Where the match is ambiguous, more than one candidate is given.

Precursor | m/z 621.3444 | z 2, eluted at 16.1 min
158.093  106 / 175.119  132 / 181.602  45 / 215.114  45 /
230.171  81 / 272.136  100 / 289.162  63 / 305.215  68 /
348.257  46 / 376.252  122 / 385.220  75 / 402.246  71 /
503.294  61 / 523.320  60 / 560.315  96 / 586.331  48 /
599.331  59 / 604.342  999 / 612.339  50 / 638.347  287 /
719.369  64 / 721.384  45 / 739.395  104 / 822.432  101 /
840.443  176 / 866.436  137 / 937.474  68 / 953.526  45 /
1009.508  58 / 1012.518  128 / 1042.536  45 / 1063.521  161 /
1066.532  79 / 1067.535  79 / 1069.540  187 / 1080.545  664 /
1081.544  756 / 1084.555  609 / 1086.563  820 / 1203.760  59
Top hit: (+304.21)-AFDTTLGGR
Match confidence: high
PTMs: a TMTpro tag on the N-terminus
Formula: C48[13C]7H89N13[15N]2O17
Theoretical neutral mass: 1240.6736 Da
Precursor error: +0.5 ppm
From protein: Heat shock 70 kDa protein 4 (Hspa4, Q61316)
Protein positions: 226-234
Protein's organism: Mus musculus
Observed mass: 1240.674 Da
Specificity: one end was not made by the enzyme
Stretches of unproven order: none
Fragment matches: 175.119 [y1], 289.162 [y3], 402.246 [y4], 503.294 [y5], 604.342 [y6], 719.369 [y7], 866.436 [y8], 376.252 [b1], 523.320 [b2], 638.347 [b3], 739.395 [b4], 840.443 [b5], 953.526 [b6], 158.093 [y1-NH3], 215.114 [y2-NH3], 272.136 [y3-NH3], 385.220 [y4-NH3], 586.331 [y6-H2O], 721.384 [b4-H2O], 822.432 [b5-H2O], 348.257 [a1], 612.339 [prec-H2O²⁺], 305.215 [whole tag]

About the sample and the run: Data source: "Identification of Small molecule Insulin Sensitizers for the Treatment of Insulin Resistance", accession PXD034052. Derived from Mus musculus. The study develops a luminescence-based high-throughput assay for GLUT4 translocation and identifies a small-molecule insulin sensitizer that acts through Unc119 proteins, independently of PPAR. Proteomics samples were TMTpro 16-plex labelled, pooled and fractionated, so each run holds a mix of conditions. Sample conditions: multiplex: pooled TMTpro-16plex channels of mixed experimental conditions. The proteins had been digested by trypsin. The peptide ions were fragmented by HCD; the mass spectrometer was Orbitrap Eclipse.